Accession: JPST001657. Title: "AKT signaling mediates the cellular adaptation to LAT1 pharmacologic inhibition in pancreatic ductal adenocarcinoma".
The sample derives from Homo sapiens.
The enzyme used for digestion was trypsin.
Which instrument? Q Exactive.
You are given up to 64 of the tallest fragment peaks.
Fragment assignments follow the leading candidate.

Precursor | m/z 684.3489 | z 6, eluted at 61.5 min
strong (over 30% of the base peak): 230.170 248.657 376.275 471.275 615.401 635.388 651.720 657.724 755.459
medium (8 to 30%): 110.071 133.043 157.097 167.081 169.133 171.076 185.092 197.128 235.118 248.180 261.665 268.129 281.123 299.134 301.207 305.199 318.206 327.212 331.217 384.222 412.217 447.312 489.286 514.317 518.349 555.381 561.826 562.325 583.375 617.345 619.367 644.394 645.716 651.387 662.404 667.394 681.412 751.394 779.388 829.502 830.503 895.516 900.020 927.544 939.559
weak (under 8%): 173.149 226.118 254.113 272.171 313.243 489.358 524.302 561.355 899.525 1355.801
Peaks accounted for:
mz,ion
376.28,y1
447.31,y2
518.35,y3
615.40,y4
927.54,y7
755.46,y10++
301.21,b1
779.39,b5
471.28,b3-H3PO4
681.41,b5-H3PO4
751.39,a5
281.12,int PSN-H2O
299.13,int PSN
412.22,int PSNI
583.38,int PQK(tmt)
895.52,int PQK(tmt)PSQ
133.04,imm(C(cam))
230.17,whole tag
Sequences that fit:
#1 (tmt)-ATS(ph)PLC(cam)TSTASM(ox)VSSSPSTPSNIPQK(tmt)PSQPAAK(tmt) isolated at M+2 [0.50]
#2 (tmt)-ATS(ph)PLC(cam)TSTASM(ox)VSSSPSTPSN(deam)IPQK(tmt)PSQPAAK(tmt) isolated at M+1 [0.30]
#3 (tmt)-AT(ph)SPLC(cam)TSTASM(ox)VSSSPSTPSNIPQK(tmt)PSQPAAK(tmt) isolated at M+2 [0.05]
Organism: Homo sapiens | Precursor neutral mass: 4100.050 Da (M+2 peak)